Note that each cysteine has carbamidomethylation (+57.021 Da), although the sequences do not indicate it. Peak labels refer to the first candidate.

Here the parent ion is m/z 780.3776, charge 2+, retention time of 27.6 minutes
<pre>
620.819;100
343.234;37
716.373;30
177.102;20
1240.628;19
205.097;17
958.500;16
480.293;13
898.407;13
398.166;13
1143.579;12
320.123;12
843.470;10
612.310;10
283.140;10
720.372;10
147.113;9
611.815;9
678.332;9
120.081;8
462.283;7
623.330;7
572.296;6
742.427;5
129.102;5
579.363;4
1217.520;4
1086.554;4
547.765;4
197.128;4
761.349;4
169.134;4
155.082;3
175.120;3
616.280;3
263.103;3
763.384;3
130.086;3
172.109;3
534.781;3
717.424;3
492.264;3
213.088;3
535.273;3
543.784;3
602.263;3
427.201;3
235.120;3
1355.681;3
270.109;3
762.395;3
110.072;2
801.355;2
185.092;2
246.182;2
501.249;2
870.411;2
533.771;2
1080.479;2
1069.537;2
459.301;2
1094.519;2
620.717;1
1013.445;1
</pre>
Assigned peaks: y1+ 147.11 | y2+ 246.18 | y3+ 343.23 | y4+ 480.29 | y5+ 579.36 | y6+ 742.43 | y7+ 843.47 | y8+ 958.50 | y9+ 1086.55 | y9++ 543.78 | y10+ 1143.58 | y10++ 572.30 | y11+ 1240.63 | y11++ 620.82 | y12++ 678.33 | b2+ 205.10 | b3+ 320.12 | b6+ 602.26 | b11+ 1217.52 | y1-H2O+ 129.10 | y1-NH3+ 130.09 | y4-H2O+ 462.28 | y9-NH3+ 1069.54 | y9-H2O++ 534.78 | y9-NH3++ 535.27 | y11-H2O++ 611.82 | y11-NH3++ 612.31 | a2+ 177.10 | internal PG 155.08 | internal PV-CO 169.13 | internal DP-CO 185.09 | internal PV 197.13 | internal DP 213.09 | internal HP 235.12 | internal FD 263.10 | internal DPG 270.11 | internal PGQ 283.14 | internal DPGQ 398.17 | internal TYVH 501.25 | imm(H) 110.07 | imm(F) 120.08
Peptide matches:
1) GFDPGQDTYVHPVK - 99%
PTMs: none; Chemical formula: C71H102N18O22; Calculated monoisotopic mass: 1558.7416 Da; Precursor mass error: -0.6 ppm; Matched intensity: 79%; Cleavages seen: 12 of 13; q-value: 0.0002; Protein match: Aconitate hydratase, mitochondrial (PSYICH_LOCUS15597, A0A9P0GMS2); Organism: Psylliodes chrysocephalus; Precursor neutral mass: 1558.741 Da; Residues whose order the peaks leave open: G1-F2

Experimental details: Biological source: Psylliodes chrysocephalus. Sample details: material: whole body, adult females (pool of 4). Protease for the digest: trypsin. Instrument = Q Exactive; fragmentation = HCD.